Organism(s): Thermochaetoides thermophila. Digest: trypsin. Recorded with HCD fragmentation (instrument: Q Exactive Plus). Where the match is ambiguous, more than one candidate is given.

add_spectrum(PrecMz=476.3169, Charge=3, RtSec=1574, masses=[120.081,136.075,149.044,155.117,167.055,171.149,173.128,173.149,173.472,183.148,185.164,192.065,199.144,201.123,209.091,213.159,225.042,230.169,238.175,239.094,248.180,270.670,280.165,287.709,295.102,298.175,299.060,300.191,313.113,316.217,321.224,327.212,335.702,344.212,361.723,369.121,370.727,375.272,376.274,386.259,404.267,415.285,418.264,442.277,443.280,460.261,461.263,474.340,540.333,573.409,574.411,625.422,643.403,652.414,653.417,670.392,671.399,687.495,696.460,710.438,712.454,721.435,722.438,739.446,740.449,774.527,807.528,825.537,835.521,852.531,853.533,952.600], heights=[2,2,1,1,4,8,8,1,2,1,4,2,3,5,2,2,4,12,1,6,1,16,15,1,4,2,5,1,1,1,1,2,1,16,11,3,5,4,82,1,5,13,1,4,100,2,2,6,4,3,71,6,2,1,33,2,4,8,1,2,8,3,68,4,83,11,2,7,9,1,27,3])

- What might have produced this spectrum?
  [+229.1629]-NVPLSIVVK[+229.1629] (confidence 0.99)

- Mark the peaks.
  m/z 443.280: b2+
m/z 740.449: b5+
m/z 376.274: y1+
m/z 574.411: y3+
m/z 722.438: b5-H2O+
m/z 653.417: b4+
m/z 853.533: b6+
m/z 344.212: b1+
m/z 280.165: internal PLS-H2O
m/z 415.285: a2+
m/z 230.169: intact tag
m/z 774.527: y5+
m/z 835.521: b6-H2O+
m/z 687.495: y4+
m/z 712.454: a5+
m/z 173.128: internal LS-CO
m/z 171.149: internal VV-CO
m/z 825.537: a6+
m/z 625.422: a4+
m/z 201.123: internal LS
m/z 540.333: b3+
m/z 185.164: internal IV-CO
m/z 952.600: b7+
m/z 199.144: internal VV
m/z 298.175: internal PLS
m/z 213.159: internal IV
m/z 238.175: y2++
m/z 316.217: a1+
m/z 300.191: internal SIV
m/z 287.709: y3++

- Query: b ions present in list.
  b1, b2, b3, b4, b5, b6 and b7.

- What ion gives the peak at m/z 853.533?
  What appears at m/z 853.533 is b6+, namely the first 6 residues (NVPLSI), charge 1+.

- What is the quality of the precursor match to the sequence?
  Using the theoretical m/z of 476.3181, one obtains an error of -2.5 ppm.

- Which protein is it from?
  Vesicular-fusion protein SEC18 (CTHT_0006660, G0RYH0, Chaetomium thermophilum), residues 269 to 277.